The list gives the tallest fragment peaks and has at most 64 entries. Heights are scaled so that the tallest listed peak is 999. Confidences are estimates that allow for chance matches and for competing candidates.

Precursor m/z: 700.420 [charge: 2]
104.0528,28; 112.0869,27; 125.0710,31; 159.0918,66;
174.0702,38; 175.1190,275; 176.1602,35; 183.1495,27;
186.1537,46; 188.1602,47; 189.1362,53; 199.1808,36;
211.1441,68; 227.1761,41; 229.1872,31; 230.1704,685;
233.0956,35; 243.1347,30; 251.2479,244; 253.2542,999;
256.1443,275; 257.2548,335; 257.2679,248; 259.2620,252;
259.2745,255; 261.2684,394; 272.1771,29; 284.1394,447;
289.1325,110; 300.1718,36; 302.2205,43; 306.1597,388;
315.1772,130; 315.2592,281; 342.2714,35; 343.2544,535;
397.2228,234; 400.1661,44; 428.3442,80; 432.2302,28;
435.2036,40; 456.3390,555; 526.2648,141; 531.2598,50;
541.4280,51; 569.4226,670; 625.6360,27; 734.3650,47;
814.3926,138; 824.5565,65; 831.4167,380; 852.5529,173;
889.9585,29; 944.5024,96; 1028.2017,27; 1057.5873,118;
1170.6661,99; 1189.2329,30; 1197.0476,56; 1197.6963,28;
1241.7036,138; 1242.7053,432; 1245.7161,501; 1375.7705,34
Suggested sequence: [+229.1629]-LLLPWLEMR, probability 0.99
Calculated mass: 1398.8260 Da
Matched intensity: 48%
Bond coverage: 8 of 8
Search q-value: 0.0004
Taxon: Mytilus galloprovincialis
Neutral mass: 1398.825 Da
Stretches of unproven order: none
Peaks accounted for:
ion	m/z
tag ion	230.1704
b3	569.4226
b2	456.3390
b1	343.2544
y2	306.1597
y6	831.4167
a1	315.2592
y1	175.1190
internal LPW	397.2228
b5	852.5529
internal PWLE	526.2648
y6-17	814.3926
y8	1057.5873
y2-17	289.1325
y7	944.5024
a2	428.3442
imm. W	159.0918
a5	824.5565
a3	541.4280
y4-17	531.2598
y5	734.3650
y3	435.2036
imm. M	104.0528
imm. R-17	112.0869

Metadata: The origin of the sample is Mytilus galloprovincialis. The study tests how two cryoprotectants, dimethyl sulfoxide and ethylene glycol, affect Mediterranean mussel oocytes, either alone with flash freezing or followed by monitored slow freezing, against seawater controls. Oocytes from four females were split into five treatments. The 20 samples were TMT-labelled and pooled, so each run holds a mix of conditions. Conditions of this sample: material: oocytes; multiplexed conditions: seawater control, DMSO 1.5 M, ethylene glycol 1.5 M, each cryoprotectant with flash freezing or monitored slow freezing; fraction: 8. The proteins were cleaved with trypsin. Recorded on LTQ Orbitrap Elite.